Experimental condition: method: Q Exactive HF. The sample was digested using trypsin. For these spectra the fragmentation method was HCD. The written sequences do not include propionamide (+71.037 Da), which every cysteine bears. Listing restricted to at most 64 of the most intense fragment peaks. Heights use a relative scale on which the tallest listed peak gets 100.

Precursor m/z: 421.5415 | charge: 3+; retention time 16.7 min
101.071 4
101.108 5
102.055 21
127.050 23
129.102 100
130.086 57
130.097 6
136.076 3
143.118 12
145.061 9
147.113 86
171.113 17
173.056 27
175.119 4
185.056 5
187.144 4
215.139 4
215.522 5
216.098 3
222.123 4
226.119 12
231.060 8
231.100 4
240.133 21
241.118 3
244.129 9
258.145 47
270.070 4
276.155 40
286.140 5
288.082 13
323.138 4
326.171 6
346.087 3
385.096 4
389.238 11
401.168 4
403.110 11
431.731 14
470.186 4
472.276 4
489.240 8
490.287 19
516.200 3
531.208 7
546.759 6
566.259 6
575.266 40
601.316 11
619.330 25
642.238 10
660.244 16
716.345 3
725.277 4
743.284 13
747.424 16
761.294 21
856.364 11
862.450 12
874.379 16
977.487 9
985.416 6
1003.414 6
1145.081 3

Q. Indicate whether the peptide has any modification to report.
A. None to report.

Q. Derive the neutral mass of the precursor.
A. Using (m/z − 1.00728) × 3, the mass is 1261.603 Da.

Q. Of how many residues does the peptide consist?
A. 11 residues.

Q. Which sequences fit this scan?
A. IGDDDKETIEK
Confidence: 99%

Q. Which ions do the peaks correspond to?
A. imm K (101.108); imm E (102.055); y1-H2O (129.102); y1-NH3 (130.086); a2 (143.118); internal GD-CO (145.061); y1 (147.113); b2 (171.113); internal GD (173.056); internal TI-CO (187.144); internal TI (215.139); internal DD (231.060); internal DK (244.129); a3 (258.145); y2 (276.155); b3 (286.140); internal GDD (288.082); internal DDD (346.087); y3 (389.238); b4 (401.168); internal GDDD (403.110); y7(2+) (431.731); y4-H2O (472.276); y8(2+) (489.240); y4 (490.287); b5 (516.200); y9(2+) (546.759); y10-H2O(2+) (566.259); y10(2+) (575.266); y5-H2O (601.316); y5 (619.330); y6 (747.424); b8-H2O (856.364); y7 (862.450); b8 (874.379); y8 (977.487)